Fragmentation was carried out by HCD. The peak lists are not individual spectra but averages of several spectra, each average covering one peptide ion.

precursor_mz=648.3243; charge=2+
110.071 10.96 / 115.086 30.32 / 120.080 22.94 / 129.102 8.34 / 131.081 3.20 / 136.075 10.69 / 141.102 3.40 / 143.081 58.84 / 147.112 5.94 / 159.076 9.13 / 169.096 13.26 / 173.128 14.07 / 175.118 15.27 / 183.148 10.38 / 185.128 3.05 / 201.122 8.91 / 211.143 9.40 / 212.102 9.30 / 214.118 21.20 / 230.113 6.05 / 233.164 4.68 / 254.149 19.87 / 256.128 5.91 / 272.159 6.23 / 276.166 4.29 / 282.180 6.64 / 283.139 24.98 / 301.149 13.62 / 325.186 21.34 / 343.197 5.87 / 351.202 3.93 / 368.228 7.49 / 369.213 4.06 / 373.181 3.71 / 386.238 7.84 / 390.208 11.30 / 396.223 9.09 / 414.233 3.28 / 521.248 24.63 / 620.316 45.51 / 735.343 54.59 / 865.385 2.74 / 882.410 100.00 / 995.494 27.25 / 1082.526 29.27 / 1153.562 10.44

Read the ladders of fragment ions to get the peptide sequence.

Precursor neutral mass is 1294.634 Da (m/z 648.3243, charge state 2+).

y series, C-terminal end first, starting from the mass of water plus a proton (19.018):
y1 175.118: +156.100 = R
y2 276.166: +101.048 = T
y3 390.208: +114.042 = N
y4 521.248: +131.040 = M
y5 620.316: +99.068 = V
y6 735.343: +115.027 = D
y7 882.410: +147.067 = F
y8 995.494: +113.084 = L/I
y9 1082.526: +87.032 = S
y10 1153.562: +71.036 = A
From: last y ion; to: whole peptide (MH+); difference: 142.08 = possibly A + A

From a start of one proton (1.007), the b ions read from the N-terminal end:
b2 143.081: +142.074 = possibly A + A
b3 214.118: +71.037 = A
b4 301.149: +87.031 = S
b5 414.233: +113.084 = L/I

That gives [142.074 Da]ASLFDVMNTR; these steps do not settle the rest. L = Leu or Ile.

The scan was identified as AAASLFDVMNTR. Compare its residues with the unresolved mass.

Gap 142.074 -> AA (142.074)
Calculated mass 1294.634 Da; observed 1294.634 Da.

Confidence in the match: 99%
Explained peaks: a2 = 115.09, imm(F) = 120.08, int(AS-CO) = 131.08, b2 = 143.08, int(AS) = 159.08, int(SL-CO) = 173.13, y1 = 175.12, int(SL) = 201.12, int(AAS-H2O) = 212.10, b3 = 214.12, int(AAS) = 230.11, int(ASL-H2O) = 254.15, int(ASL) = 272.16, y2 = 276.17, b4-H2O = 283.14, b4 = 301.15, int(AASL) = 343.20, y3-NH3 = 373.18, a5 = 386.24, y3 = 390.21, b5-H2O = 396.22, b5 = 414.23, y4 = 521.25, y5 = 620.32, y6 = 735.34, y7-NH3 = 865.39, y7 = 882.41, y8 = 995.49, y9 = 1082.53, y10 = 1153.56